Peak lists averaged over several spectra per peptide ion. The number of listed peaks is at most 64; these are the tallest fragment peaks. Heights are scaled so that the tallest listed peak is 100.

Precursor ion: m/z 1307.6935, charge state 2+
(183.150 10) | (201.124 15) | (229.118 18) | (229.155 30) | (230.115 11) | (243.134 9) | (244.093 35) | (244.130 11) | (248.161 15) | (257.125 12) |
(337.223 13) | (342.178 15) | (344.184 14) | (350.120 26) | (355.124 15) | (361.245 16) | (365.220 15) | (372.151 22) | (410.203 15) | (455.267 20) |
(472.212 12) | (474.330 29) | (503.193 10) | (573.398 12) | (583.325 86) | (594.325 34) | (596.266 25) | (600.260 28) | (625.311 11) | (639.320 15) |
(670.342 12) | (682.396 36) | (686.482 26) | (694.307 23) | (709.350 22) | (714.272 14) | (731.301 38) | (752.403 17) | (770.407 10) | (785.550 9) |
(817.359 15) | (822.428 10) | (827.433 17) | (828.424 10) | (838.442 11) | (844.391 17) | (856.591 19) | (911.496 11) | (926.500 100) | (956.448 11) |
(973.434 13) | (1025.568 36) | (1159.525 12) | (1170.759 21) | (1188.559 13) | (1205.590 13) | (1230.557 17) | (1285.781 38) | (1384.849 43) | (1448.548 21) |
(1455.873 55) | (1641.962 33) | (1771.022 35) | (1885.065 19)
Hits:
- DLDQQMIEWAVDSNIAVLVLLTK [confident]
Elemental formula: C117H192N28O37S; Theoretical neutral mass: 2613.3724 Da; Share of listed intensity explained: 41%; Protein: Probable GTP-binding protein EngB (engB, P0A6P7); Order not fixed by the main ion series: D1-L2, D3-Q4, S13-I15, T22-K23
Fragment ions: [(201.124, "a2"), (229.118, "b2"), (248.161, "y2"), (361.245, "y3"), (372.151, "int. DQQ"), (472.212, "b4"), (474.330, "y4"), (503.193, "int. DQQM"), (573.398, "y5"), (600.260, "b5"), (686.482, "y6"), (714.272, "b6-NH3"), (731.301, "b6"), (785.550, "y7"), (844.391, "b7"), (856.591, "y8"), (973.434, "b8"), (1159.525, "b9"), (1170.759, "y11"), (1230.557, "b10"), (1285.781, "y12"), (1384.849, "y13"), (1455.873, "y14"), (1641.962, "y15"), (1771.022, "y16")]

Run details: The sample was obtained from Escherichia coli. The technique used to fragment the peptides was HCD.